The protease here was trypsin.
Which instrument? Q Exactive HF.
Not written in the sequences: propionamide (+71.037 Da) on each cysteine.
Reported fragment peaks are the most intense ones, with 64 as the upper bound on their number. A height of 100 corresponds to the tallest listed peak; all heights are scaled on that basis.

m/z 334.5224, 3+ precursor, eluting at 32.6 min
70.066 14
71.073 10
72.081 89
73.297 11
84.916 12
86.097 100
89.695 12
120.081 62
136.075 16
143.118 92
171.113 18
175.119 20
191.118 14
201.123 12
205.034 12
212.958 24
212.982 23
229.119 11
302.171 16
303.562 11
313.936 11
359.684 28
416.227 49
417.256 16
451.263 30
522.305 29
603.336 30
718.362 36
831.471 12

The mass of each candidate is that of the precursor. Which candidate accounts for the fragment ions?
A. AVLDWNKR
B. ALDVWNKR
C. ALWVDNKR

Candidate A.

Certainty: almost certain, 99%
Peak annotations: imm. V (72.081), imm. L/I (86.097), a2 (143.118), b2 (171.113), y1 (175.119), internal-LD-28 (201.123), internal-LD (229.119), y4^2+ (302.171), y5^2+ (359.684), y6^2+ (416.227), y3 (417.256), y4 (603.336), y5 (718.362)